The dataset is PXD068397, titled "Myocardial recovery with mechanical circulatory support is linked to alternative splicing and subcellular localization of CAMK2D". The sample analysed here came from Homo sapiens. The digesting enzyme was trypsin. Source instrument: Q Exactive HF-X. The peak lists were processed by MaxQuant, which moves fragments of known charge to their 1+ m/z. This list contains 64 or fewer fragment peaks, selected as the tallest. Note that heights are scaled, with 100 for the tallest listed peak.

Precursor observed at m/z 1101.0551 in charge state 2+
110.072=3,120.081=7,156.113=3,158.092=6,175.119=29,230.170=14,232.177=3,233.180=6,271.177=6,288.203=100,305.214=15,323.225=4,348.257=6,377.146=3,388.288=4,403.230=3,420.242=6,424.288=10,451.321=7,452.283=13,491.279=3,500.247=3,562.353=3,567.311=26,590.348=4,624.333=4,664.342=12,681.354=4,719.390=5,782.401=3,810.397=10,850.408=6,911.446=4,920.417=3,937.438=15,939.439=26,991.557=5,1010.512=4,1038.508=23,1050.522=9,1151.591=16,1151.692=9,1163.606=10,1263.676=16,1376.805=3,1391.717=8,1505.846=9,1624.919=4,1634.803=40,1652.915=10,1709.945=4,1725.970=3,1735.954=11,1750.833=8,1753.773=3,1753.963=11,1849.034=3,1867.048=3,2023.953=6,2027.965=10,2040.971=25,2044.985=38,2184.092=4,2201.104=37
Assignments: 175.119: y(1), 288.203: y(2), 403.230: y(3), 664.342: y(5), 850.408: y(7), 937.438: y(8), 1050.522: y(9), 1163.606: y(10), 1391.717: y(12), 1634.803: y(15), 452.283: b(1), 567.311: b(2), 624.333: b(3), 681.354: b(4), 810.397: b(5), 939.439: b(6), 1038.508: b(7), 1151.591: b(8), 158.092: y(1)-NH3, 271.177: y(2)-NH3, 500.247: y(4)-NH3, 920.417: y(8)-NH3, 424.288: a(1), 782.401: a(5), 911.446: a(6), 1010.512: a(7), 2201.104: parent, 377.146: internal-FND, 120.081: imm(F), 305.214: whole tag
Putative peptide: [TMTpro]-FDGGEEVLISGEFNDLR (0.99)
Modified residues: a TMTpro tag on the N-terminus | Error: -0.7 ppm | Explained intensity: 64% | Backbone bonds with an ion: 14 of 16 | From protein: 2,4-dienoyl-CoA reductase [(3E)-enoyl-CoA-producing], mitochondrial (DECR1, Q16698) | Location: 299-315 | Taxon: Homo sapiens